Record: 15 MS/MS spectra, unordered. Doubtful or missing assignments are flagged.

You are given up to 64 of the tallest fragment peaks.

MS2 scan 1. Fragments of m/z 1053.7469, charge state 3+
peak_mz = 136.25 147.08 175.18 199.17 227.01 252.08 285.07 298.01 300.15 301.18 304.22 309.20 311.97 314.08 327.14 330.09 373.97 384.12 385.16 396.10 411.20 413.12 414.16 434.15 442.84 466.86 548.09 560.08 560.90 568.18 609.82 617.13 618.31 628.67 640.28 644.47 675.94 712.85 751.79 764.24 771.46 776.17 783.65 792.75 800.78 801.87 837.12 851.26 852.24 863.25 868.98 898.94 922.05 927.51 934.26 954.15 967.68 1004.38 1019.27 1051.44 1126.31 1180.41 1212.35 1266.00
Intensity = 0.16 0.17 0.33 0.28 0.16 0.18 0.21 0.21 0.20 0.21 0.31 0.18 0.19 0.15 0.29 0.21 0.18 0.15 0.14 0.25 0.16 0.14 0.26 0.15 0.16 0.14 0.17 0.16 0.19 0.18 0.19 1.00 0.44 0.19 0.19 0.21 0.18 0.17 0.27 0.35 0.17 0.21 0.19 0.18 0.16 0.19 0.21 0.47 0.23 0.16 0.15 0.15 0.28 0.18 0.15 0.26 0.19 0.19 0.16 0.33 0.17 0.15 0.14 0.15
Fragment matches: no ion series assigned
Assignment: unassigned

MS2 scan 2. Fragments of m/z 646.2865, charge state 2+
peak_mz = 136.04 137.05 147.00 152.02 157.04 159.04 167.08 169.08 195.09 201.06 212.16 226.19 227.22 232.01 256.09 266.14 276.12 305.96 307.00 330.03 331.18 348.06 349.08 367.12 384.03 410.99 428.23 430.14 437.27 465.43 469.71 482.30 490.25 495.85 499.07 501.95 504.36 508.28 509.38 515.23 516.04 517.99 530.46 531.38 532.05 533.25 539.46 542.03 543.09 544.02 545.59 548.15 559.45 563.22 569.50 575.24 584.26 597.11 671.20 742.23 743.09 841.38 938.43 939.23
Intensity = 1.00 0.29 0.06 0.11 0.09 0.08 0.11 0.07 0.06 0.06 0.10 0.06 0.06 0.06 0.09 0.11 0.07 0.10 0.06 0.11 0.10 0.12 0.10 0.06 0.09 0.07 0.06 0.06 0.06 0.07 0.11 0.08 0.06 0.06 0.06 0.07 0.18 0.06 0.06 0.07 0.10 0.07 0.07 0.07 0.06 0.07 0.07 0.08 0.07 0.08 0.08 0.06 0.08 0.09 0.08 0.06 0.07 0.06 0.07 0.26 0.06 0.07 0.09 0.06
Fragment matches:
y2+: 276.12
y4+: 542.03
y5+: 671.20
y6+: 742.23
y7+: 841.38
y8+: 938.43
y8++: 469.71
y1-H2O+: 157.04
y9-H3PO4++: 504.36
b2-H2O+: 169.08
b3-H3PO4+: 256.09
b5-H2O+: 532.05
a2+: 159.04
y6+ 13C: 743.09
Assignment: SVS(ph)PVAEEHTR
Estimated probability: 90%
Alternatives: S(ph)VSPVAEEHTR (10%)
These differ only in where the modification sits.
Error: -1.6 ppm

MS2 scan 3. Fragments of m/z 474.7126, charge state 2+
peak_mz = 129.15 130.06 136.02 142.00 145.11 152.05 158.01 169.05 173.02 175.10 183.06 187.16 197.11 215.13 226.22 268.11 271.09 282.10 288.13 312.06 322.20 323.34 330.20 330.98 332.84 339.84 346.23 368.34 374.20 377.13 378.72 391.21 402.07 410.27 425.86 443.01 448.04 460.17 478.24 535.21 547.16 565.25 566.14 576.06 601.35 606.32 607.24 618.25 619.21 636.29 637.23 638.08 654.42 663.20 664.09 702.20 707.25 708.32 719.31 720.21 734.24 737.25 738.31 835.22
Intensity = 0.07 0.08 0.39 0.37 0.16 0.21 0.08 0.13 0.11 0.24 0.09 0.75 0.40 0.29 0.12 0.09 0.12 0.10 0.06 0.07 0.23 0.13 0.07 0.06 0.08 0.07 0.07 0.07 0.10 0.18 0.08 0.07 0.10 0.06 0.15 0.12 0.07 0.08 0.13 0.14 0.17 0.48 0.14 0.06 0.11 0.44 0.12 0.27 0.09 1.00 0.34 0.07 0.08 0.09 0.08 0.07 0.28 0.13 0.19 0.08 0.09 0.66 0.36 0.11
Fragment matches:
y1+: 175.10
y2+: 322.20
y4+: 576.06
y5+: 663.20
y6+: 734.24
y7+: 835.22
b2+: 215.13
b5+: 460.17
y1-NH3+: 158.01
y3-H3PO4+: 391.21
y4-H3PO4+: 478.24
y5-H3PO4+: 565.25
y6-H3PO4+: 636.29
y7-H3PO4+: 737.25
b2-H2O+: 197.11
b3-H2O+: 268.11
a2+: 187.16
p-H3PO4++: 425.86
y5-H3PO4+ 13C: 566.14
y6-H3PO4+ 13C: 637.23
y7-H3PO4+ 13C: 738.31
Assignment: ITASSS(ph)FR
Estimated probability: 75%
Alternatives: ITASS(ph)SFR (20%)
These differ only in where the modification sits.

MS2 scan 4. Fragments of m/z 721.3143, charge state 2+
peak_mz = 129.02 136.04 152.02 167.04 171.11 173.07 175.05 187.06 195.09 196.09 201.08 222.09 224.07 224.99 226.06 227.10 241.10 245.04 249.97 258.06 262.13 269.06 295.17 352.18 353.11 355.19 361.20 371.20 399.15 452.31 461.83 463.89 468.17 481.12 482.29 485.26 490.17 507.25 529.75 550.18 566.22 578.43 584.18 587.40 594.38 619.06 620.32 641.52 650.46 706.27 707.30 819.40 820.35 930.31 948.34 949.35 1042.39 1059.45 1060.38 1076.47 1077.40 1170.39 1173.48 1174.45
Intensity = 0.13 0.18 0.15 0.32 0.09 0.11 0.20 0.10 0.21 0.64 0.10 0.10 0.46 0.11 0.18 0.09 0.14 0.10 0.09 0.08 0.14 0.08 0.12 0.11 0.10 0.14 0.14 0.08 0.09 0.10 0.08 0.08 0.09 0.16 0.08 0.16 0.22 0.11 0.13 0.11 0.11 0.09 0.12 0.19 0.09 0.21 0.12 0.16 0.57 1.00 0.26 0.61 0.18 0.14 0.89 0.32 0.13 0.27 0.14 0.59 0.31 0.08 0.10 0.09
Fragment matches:
y1+: 175.05
y2+: 262.13
y3+: 361.20
y4+: 490.17
y6+: 706.27
y7+: 819.40
y8+: 948.34
y9+: 1076.47
y10+: 1173.48
y10++: 587.40
b2+: 269.06
y2-NH3+: 245.04
y9-NH3+: 1059.45
b2-H3PO4+: 171.11
a2+: 241.10
y6+ 13C: 707.30
y7+ 13C: 820.35
y8+ 13C: 949.35
y9-NH3+ 13C: 1060.38
y9+ 13C: 1077.40
y10+ 13C: 1174.45
Assignment: TS(ph)PQELSEEVSR
Estimated probability: 90%
Alternatives: T(ph)SPQELSEEVSR (10%)
These differ only in where the modification sits.
Error: +0.5 ppm

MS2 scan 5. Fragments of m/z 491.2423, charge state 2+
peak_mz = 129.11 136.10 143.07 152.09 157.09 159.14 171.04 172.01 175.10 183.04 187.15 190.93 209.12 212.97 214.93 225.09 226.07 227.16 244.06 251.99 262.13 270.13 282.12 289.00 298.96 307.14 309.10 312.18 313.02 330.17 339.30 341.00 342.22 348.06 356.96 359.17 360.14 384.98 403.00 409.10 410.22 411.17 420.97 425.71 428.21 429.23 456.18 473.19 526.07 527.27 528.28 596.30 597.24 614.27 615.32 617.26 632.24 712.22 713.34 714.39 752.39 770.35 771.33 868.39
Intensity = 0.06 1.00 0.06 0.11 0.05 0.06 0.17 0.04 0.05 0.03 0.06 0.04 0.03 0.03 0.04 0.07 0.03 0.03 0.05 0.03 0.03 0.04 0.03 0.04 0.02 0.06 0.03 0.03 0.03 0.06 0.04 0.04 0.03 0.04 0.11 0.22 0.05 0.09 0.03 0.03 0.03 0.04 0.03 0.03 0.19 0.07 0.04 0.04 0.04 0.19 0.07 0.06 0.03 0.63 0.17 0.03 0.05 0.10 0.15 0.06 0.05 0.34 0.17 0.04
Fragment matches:
y1+: 175.10
y2+: 262.13
y3+: 359.17
y4+: 526.07
y6+: 712.22
y8+: 868.39
b2+: 171.04
b3+: 270.13
b5+: 456.18
y1-H2O+: 157.09
y2-H2O+: 244.06
y4-H3PO4+: 428.21
y5-H3PO4+: 527.27
y6-H3PO4+: 614.27
y7-H3PO4+: 713.34
y8-H3PO4+: 770.35
a2+: 143.07
b4+ or y6++: 356.96
y3+ 13C: 360.14
y4-H3PO4+ 13C: 429.23
y5-H3PO4+ 13C: 528.28
y6-H3PO4+ 13C: 615.32
y7-H3PO4+ 13C: 714.39
y8-H3PO4+ 13C: 771.33
Assignment: LGVSVS(ph)PSR
Estimated probability: 99%
Alternatives: none close
Error: +0.9 ppm

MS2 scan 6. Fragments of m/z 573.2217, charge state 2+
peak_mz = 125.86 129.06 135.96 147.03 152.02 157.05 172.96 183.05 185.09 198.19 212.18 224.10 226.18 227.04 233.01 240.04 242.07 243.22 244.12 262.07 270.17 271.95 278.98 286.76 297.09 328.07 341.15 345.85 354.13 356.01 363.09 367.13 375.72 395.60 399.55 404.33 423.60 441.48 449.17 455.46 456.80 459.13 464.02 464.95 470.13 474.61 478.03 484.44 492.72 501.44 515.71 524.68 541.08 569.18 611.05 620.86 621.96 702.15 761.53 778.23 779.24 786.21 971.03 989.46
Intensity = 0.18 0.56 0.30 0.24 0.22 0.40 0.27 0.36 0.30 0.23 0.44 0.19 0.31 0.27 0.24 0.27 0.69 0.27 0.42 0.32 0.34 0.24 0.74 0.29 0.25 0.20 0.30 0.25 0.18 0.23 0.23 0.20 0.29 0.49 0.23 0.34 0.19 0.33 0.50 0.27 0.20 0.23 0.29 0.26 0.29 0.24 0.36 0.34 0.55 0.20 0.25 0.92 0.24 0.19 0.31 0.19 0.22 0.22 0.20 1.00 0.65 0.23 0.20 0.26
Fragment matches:
y1+: 147.03
y2+: 262.07
y3+: 363.09
y7+: 778.23
y1-H2O+: 129.06
b2-H3PO4+: 157.05
b3-H3PO4+: 270.17
b8-H3PO4+: 786.21
p-H3PO4++: 524.68
y7+ 13C: 779.24
Assignment: S(ph)SLGNDETDK
Estimated probability: 55%
Alternatives: SS(ph)LGNDETDK (40%)
These differ only in where the modification sits.

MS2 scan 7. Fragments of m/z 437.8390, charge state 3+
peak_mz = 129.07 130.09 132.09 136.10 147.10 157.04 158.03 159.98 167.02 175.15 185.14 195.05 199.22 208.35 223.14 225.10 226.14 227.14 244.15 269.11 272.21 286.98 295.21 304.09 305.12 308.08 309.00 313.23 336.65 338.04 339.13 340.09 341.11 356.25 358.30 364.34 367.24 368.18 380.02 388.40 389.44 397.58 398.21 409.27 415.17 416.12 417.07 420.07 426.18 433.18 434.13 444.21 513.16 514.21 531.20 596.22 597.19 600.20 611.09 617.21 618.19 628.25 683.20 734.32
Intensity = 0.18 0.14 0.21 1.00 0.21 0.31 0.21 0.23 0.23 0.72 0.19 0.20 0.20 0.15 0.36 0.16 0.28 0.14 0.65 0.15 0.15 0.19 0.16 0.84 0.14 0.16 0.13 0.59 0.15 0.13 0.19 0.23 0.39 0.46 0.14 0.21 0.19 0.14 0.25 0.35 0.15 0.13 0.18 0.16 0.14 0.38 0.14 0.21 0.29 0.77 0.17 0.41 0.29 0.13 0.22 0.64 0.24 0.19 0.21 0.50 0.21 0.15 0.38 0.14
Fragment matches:
y1+: 175.15
y2+: 304.09
y3+: 433.18
y4+: 596.22
y5+: 683.20
b2+: 244.15
y3-H2O+: 415.17
b2-H2O+: 226.14
b3-H3PO4+: 313.23
b4-H3PO4+: 444.21
b5-H3PO4+: 531.20
a1+: 129.07
y1-H2O+ or b3-H3PO4++: 157.04
imm Y: 136.10
y3+ 13C: 434.13
y4+ 13C: 597.19
Assignment: RSS(ph)MSSYEER
Estimated probability: 60%
Alternatives: RS(ph)SMSSYEER (20%); RSSMS(ph)SYEER (15%)
These differ only in where the modification sits.

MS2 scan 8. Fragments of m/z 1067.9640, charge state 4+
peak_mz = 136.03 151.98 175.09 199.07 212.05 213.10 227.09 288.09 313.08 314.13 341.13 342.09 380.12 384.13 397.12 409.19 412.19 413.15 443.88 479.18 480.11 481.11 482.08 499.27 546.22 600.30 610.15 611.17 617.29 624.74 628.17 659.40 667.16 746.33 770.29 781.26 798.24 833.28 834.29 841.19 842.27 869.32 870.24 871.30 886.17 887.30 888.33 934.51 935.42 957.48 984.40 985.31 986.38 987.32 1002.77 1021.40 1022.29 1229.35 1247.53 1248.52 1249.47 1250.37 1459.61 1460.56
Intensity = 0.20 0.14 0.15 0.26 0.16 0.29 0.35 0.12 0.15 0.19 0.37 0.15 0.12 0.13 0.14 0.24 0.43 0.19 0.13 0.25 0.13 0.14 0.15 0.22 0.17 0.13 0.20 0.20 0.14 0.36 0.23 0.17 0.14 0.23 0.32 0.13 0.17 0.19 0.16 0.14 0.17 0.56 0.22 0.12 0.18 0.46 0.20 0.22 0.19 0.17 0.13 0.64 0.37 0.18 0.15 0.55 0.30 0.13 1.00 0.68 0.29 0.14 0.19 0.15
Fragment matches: no ion series assigned
Assignment: unassigned

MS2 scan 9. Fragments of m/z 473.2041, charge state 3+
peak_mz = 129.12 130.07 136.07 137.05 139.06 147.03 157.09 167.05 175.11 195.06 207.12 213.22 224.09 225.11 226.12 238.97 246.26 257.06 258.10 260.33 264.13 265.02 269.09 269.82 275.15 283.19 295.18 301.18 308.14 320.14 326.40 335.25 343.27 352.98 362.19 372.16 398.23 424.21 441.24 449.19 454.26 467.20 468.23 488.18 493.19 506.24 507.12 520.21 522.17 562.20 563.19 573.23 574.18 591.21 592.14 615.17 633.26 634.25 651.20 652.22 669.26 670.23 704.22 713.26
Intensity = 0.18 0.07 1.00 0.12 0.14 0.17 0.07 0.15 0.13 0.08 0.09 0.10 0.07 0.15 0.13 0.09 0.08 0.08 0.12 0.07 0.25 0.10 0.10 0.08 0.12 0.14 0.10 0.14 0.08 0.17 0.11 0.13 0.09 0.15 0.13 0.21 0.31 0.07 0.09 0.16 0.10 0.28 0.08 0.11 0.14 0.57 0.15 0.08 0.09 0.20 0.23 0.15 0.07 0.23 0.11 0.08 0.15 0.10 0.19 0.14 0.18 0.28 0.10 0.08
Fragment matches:
y1+: 147.03
y2+: 275.15
y3+: 362.19
y4+: 449.19
y5+: 506.24
y6+: 669.26
b6+: 591.21
y2-H2O+: 257.06
y2-NH3+: 258.10
y5-H2O+: 488.18
b2-H3PO4+: 167.05
b3-H3PO4+: 264.13
b6-H3PO4+ or y10++: 493.19
a6+ or b12-H2O++: 563.19
imm Y: 136.07
y5+ 13C: 507.12
b6+ 13C: 592.14
Assignment: S(ph)PPATGSAYGSSQK
Estimated probability: 90%
Alternatives: SPPATGS(ph)AYGSSQK (5%)
These differ only in where the modification sits.
Error: -1.2 ppm

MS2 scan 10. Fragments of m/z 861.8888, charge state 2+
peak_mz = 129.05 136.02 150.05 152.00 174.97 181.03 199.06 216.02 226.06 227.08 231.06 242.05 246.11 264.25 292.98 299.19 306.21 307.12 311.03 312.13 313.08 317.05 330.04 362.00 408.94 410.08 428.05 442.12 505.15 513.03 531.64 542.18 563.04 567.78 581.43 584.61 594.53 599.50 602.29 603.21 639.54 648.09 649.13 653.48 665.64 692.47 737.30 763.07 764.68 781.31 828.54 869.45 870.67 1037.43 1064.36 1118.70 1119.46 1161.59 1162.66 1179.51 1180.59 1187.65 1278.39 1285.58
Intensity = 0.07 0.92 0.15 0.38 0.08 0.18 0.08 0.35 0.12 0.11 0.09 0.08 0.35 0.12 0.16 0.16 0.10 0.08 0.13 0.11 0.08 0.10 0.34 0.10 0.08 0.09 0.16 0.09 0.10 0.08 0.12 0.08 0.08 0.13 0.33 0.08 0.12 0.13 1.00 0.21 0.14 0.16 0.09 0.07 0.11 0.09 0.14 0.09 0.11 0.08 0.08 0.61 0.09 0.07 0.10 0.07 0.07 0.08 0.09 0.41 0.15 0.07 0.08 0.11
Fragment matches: no ion series assigned
Assignment: no reliable match

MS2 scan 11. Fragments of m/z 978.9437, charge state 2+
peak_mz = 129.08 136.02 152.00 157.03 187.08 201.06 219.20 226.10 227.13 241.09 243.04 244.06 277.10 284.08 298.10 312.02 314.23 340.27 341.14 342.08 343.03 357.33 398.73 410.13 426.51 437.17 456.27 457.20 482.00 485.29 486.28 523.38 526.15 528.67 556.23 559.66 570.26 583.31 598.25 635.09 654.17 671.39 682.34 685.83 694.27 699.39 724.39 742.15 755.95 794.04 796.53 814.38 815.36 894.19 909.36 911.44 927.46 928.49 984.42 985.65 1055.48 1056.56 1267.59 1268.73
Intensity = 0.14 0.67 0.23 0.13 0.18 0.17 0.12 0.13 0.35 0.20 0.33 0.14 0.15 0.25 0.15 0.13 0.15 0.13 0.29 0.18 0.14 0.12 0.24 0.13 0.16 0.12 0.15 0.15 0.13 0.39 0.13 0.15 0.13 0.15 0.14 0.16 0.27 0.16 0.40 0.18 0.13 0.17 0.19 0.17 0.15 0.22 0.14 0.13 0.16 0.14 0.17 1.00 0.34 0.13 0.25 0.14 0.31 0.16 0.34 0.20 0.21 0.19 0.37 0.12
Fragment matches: no ion series assigned
Assignment: no confident match

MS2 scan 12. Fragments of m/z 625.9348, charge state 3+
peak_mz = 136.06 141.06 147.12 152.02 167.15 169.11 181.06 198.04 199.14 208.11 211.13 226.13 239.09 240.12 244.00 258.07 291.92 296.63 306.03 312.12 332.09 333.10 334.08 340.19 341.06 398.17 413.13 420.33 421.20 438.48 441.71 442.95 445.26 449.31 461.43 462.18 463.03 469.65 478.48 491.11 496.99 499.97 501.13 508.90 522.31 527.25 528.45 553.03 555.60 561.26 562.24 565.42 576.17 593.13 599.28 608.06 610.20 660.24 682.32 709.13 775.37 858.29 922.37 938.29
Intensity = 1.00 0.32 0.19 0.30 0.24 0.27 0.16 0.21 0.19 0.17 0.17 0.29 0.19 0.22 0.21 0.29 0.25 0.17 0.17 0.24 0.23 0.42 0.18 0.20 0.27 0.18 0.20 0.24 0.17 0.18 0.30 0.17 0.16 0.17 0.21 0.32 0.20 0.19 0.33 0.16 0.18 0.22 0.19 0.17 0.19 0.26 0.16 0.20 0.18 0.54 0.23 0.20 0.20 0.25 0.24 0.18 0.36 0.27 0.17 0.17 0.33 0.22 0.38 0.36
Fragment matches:
y1+: 147.12
y3+: 333.10
y3++: 167.15
y4+: 462.18
y5+: 561.26
y6+: 660.24
y7+: 775.37
y8+: 922.37
b8++: 413.13
y2-H2O+: 258.07
b2-H3PO4+: 169.11
b3-H3PO4+: 226.13
b3-H2O+: 306.03
b4-H3PO4+: 341.06
b5-H3PO4+: 398.17
b6-H3PO4+: 527.25
a2+: 239.09
y5+ 13C: 562.24
Assignment: S(ph)VGDGETVEFDVVEGEK
Estimated probability: 95%
Alternatives: none close
Error: +0.2 ppm

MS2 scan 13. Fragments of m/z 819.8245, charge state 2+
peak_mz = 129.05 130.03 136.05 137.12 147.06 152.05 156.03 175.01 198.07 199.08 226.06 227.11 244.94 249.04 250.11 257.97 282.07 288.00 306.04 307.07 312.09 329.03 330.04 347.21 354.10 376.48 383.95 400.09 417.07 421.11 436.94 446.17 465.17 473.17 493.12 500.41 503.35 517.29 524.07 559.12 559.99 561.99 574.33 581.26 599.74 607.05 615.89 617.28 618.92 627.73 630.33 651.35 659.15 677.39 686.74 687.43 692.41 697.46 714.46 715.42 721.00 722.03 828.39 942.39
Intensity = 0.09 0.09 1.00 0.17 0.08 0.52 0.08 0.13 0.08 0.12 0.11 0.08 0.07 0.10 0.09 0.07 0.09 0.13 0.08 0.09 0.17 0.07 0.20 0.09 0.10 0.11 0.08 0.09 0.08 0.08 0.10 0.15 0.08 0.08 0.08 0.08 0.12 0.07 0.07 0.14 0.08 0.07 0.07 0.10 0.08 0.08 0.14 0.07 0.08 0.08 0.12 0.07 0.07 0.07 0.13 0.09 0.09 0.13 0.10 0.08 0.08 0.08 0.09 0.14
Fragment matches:
y1+: 175.01
y2+: 288.00
y4+: 446.17
y5+: 559.12
y6+: 630.33
y7+: 687.43
b3+: 383.95
y10-H3PO4+: 942.39
b2-H3PO4+: 199.08
b4-H3PO4+: 400.09
Assignment: ES(ph)SNTDS(ph)AGALGTLR
Estimated probability: 30%
Alternatives: ESS(ph)NTDS(ph)AGALGTLR (30%); ESSNT(ph)DS(ph)AGALGTLR (25%); ES(ph)SNT(ph)DSAGALGTLR (5%)
These differ only in where the modification sits.

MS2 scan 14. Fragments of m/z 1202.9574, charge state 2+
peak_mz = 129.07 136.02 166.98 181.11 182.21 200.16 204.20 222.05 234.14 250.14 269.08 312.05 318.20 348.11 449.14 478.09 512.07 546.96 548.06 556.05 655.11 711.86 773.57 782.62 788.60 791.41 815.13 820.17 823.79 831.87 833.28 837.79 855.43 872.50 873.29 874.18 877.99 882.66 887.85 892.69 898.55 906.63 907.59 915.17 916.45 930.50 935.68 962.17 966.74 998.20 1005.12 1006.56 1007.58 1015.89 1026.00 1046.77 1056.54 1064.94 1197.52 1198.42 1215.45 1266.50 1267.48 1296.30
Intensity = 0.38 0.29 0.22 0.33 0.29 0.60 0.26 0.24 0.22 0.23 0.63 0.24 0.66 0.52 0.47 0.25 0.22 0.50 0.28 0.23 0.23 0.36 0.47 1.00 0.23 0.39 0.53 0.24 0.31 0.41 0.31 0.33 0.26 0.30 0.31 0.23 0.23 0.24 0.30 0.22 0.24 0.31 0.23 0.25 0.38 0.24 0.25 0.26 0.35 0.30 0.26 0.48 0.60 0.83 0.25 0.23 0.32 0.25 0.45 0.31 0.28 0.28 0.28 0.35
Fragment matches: no ion series assigned
Assignment: unassigned

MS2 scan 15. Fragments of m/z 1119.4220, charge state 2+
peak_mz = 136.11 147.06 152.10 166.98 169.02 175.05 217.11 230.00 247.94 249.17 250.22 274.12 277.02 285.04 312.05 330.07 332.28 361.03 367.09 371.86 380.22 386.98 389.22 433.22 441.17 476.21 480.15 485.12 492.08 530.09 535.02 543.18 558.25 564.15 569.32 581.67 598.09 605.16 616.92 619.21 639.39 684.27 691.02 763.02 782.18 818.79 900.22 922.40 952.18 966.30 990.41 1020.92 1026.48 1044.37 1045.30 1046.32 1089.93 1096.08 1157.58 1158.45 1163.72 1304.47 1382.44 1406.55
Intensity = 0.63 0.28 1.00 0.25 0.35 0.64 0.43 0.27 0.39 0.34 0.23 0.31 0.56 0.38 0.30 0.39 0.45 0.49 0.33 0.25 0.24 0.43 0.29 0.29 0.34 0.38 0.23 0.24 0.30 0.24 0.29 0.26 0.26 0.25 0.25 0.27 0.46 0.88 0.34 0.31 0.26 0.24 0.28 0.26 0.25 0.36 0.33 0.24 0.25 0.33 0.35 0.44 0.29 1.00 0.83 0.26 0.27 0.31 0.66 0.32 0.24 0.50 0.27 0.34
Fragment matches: no ion series assigned
Assignment: no peptide assigned

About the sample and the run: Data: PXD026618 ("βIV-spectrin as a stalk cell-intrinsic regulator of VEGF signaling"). Sampled organism(s): Mus musculus. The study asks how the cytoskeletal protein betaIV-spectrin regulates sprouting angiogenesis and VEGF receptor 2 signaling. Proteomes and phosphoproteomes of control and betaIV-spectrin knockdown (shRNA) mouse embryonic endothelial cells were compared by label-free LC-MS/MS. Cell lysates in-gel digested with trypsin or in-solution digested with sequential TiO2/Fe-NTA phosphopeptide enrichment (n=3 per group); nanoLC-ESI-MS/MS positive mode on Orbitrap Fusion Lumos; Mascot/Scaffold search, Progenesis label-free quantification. Instrument = Orbitrap Fusion Lumos. The fragment scans are low resolution (about ±0.5 m/z).